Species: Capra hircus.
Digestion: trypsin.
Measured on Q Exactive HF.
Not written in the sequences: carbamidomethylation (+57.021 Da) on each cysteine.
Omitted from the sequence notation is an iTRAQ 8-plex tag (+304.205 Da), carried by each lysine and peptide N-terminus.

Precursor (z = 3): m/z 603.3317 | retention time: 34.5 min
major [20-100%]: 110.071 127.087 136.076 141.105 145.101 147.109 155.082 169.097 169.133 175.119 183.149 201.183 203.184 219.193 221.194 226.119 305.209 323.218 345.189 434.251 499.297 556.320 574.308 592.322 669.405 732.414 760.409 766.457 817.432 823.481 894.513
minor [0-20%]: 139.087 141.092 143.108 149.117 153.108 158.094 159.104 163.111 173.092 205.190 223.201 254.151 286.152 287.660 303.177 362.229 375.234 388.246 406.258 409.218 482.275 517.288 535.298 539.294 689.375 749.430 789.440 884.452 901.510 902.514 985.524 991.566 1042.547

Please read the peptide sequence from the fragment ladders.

Precursor record: m/z 603.3317 | charge 3+ | neutral mass 1806.973 Da.

y fragments, read from the C-terminus, starting with one water and one proton (19.018):
y1 175.119: +156.101 = R
y 303.177: +128.058 = a gap (could be Q, or A + G, in either order)
y 499.297: +196.120 = a gap (could be P + V, in either order)
y 556.320: +57.023 = G
y 669.405: +113.085 = L/I
y 766.457: +97.052 = P
y 823.481: +57.024 = G
y 894.513: +71.032 = A
y 991.566: +97.053 = P
Gap from the last y ion to MH+: 816.41 = a gap, left open

For the b series, read from the N-terminus and start from a proton (1.007):
b1 434.251: +433.244 = E with the terminal +304.21
b2 535.298: +101.047 = T
b3 592.322: +57.024 = G
b4 689.375: +97.053 = P
b5 760.409: +71.034 = A
b6 817.432: +57.023 = G
b8 985.524: +168.092 = a gap (could be A + P, in either order)
b9 1042.547: +57.023 = G

The steps fix ETGPAGPAGPLG<196.120><128.058>R, where a mass stands for residues that they leave open. Each L may be isoleucine.

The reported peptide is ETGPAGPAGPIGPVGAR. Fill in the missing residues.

196.120: PV, 196.121 by calculation
128.058: GA, 128.059 by calculation
Its calculated mass is 1806.990 Da, and the precursor gives 1806.973.

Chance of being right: 0.99
Assignments: int(GP-28) (127.087) | int(GP) (155.082) | y1-17 (158.094) | int(PA) (169.097) | y1 (175.119) | int(GPA) (226.119) | int(GPV) (254.151) | y3-17 (286.152) | y3 (303.177) | intact tag (305.209) | a1 (406.258) | b1 (434.251) | y5-17 (482.275) | y5 (499.297) | b2-18 (517.288) | b2 (535.298) | y6-17 (539.294) | y6 (556.320) | b3-18 (574.308) | b3 (592.322) | y7 (669.405) | b4 (689.375) | a5 (732.414) | y8-17 (749.430) | b5 (760.409) | y8 (766.457) | a6 (789.440) | b6 (817.432) | y9 (823.481) | y10 (894.513) | b8 (985.524) | y11 (991.566) | b9 (1042.547)